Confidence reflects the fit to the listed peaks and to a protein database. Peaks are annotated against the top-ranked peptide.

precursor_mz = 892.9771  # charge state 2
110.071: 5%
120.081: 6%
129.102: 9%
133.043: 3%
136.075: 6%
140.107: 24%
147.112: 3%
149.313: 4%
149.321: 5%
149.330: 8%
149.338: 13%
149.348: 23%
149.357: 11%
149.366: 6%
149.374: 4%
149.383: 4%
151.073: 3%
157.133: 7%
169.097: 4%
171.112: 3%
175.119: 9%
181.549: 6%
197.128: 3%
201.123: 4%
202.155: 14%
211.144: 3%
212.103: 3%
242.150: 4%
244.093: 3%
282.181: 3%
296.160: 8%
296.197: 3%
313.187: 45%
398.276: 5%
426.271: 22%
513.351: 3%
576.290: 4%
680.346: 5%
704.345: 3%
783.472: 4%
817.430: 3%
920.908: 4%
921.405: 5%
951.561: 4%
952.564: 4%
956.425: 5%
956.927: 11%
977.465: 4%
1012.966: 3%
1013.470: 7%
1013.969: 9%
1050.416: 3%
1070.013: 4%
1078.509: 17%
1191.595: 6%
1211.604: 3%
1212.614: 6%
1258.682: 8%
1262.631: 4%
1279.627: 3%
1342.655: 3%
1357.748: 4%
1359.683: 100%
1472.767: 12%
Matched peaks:
175.119  y1+ +R
576.290  y4+ +SQW
704.345  y5+ +Q
817.430  y6+ +I
977.465  y7+ +C[Carbamidomethyl]
1078.509  y8+ +T
1191.595  y9+ +I
1262.631  y10+ +A
1359.683  y11+ +P
680.346  y11++
1472.767  y12+ +I
313.187  b2+ +K[Propionyl]Q
426.271  b3+ +I
1342.655  y11-NH3+
296.160  b2-NH3+
157.133  a1+
398.276  a3+
169.097  PA internal
211.144  IP internal
242.150  QI internal
282.181  IPA internal
133.043  immonium C(cam)
Suggested sequence: K[Propionyl]QIPAITC[Carbamidomethyl]IQSQWR
Match probability: 90%
PTMs: propionylation on K1 and carbamidomethylation on C8 | Theoretical neutral mass: 1783.9403 Da | Precursor error: -0.4 ppm | Intensity explained: 51% | Cleavages seen: 10 of 13 | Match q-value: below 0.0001 | Protein: Ras GTPase-activating-like protein IQGAP1 (IQGAP1, P46940) | Residues: 774-787 | Species: Homo sapiens | Observed mass: 1783.940 Da | Residues the ladder does not order: K1-Q2, S11-W13

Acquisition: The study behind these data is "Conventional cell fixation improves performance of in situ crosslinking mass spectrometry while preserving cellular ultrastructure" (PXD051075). The study's record names Escherichia coli and Homo sapiens. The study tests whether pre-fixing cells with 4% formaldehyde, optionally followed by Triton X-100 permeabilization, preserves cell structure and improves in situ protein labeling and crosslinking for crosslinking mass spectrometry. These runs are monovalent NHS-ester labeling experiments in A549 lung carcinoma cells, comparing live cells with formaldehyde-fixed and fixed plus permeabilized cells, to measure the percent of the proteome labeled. Conditions of this sample: strain: A549; material: cells; treatment: no fixation; dose: 1 mM labeling reagent; time: 30 min labeling; medium: Ham's F-12K with 10% FBS. The peptides come from proteins digested with trypsin. The instrument was Orbitrap Eclipse, and the fragmentation method was HCD.